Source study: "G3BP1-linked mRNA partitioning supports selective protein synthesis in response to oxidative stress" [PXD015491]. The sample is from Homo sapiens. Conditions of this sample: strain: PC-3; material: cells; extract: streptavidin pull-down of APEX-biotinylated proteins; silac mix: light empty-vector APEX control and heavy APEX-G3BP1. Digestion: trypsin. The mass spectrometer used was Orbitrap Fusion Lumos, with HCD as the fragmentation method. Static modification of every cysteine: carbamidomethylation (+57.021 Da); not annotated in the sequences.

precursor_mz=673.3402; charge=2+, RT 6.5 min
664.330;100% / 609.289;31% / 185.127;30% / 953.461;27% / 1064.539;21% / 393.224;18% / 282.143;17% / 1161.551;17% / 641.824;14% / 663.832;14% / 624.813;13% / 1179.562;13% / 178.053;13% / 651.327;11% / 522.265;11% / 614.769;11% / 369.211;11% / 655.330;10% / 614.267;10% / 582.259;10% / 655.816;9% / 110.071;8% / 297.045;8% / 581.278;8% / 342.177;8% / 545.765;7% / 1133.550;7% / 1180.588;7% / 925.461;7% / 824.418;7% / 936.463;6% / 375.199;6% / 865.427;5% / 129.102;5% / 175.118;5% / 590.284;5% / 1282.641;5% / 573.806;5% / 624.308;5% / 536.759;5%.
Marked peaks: 185.127 -> y1, 393.224 -> y3, 522.265 -> y4, 865.427 -> y7, 936.463 -> y8, 1064.539 -> y9, 1179.562 -> y10, 590.284 -> y10^2, 282.143 -> b2, 824.418 -> b7, 953.461 -> b8, 545.765 -> b9^2, 1161.551 -> b10, 581.278 -> b10^2, 536.759 -> b9-H2O^2, 925.461 -> a8, 1133.550 -> a10, 664.330 -> precursor-H2O^2, 110.071 -> immonium H
Peptide matches:
1. R(+10.01)DQALTEEHAR(+10.01) - 0.99
Chemical formula: C41[13C]12H88N12[15N]8O20
Mass error: +0.7 ppm
Intensity explained: 60%
Cleavages seen: 8 of 10
Organism: Homo sapiens